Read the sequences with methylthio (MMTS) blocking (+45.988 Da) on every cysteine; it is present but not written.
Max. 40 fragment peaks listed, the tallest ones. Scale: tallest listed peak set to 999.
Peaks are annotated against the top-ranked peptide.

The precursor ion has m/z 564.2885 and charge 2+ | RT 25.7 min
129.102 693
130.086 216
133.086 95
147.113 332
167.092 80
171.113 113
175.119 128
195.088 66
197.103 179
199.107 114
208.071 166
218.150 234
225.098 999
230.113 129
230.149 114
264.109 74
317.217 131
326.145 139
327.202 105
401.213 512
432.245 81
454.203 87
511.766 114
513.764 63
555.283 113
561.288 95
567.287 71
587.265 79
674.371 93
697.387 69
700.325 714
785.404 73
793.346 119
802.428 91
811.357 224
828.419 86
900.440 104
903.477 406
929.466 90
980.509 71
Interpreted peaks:
| m/z | ion |
|---|---|
| 147.113 | y1 |
| 218.150 | y2 |
| 317.217 | y3 |
| 432.245 | y4 |
| 561.288 | y5 |
| 674.371 | y6 |
| 802.428 | y7 |
| 903.477 | y8 |
| 225.098 | b2 |
| 326.145 | b3 |
| 454.203 | b4 |
| 567.287 | b5 |
| 811.357 | b7 |
| 129.102 | y1-H2O |
| 130.086 | y1-NH3 |
| 785.404 | y7-NH3 |
| 511.766 | y9-H2O(2+) |
| 793.346 | b7-H2O |
| 197.103 | a2 |
| 555.283 | precursor-H2O(2+) |
| 171.113 | internal VA |
| 230.113 | internal TQ |
Candidate sequences:
1. SHTQIEDVAK: 0.99
Modifications: none; Calculated mass: 1126.5619 Da; Precursor error: +0.5 ppm; Share of listed intensity explained: 63%; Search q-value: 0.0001; Neutral mass: 1126.562 Da; Order not fixed by the main ion series: S1-H2

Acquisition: Species sampled: Marchantia polymorpha. Enzymatic digestion was performed using trypsin. Instrument and fragmentation method: Orbitrap Exploris 480, HCD.